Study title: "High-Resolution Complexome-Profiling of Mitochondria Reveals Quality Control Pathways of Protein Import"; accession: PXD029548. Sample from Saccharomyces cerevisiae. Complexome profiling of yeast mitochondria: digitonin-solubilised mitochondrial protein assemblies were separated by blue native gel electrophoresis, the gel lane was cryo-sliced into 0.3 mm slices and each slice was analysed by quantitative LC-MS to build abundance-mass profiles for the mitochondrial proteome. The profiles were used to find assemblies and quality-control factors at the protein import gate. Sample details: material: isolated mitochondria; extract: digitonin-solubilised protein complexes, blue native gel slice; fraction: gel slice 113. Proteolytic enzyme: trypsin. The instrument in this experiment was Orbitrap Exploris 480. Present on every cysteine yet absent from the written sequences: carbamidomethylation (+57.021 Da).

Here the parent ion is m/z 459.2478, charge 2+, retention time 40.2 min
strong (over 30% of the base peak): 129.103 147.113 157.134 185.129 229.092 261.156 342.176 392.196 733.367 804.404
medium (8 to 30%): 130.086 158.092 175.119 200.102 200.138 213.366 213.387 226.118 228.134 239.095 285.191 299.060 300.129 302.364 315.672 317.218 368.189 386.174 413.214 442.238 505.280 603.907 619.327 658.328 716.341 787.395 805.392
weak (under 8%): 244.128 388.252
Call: LANNIMNK
Estimated probability: 99%
Modifications: none | Chemical formula: C38H68N12O12S | Calculated mass: 916.4800 Da | Precursor mass error: +1.1 ppm | Share of listed intensity explained: 73% | Bond coverage: 7 of 7 | Protein: ATP-dependent RNA helicase MSS116, mitochondrial (MSS116, P15424) | Position in protein: 315-322 | Species: Saccharomyces cerevisiae | Precursor neutral mass: 916.481 Da
Marked peaks: y1-H2O = 129.103 | y1-NH3 = 130.086 | y1 = 147.113 | a2 = 157.134 | b2 = 185.129 | int NI-CO = 200.138 | int NI = 228.134 | int NN = 229.092 | y2-NH3 = 244.128 | y2 = 261.156 | int ANN = 300.129 | int NNI = 342.176 | y3 = 392.196 | b4 = 413.214 | y4 = 505.280 | y5 = 619.327 | y6-NH3 = 716.341 | y6 = 733.367 | y7 = 804.404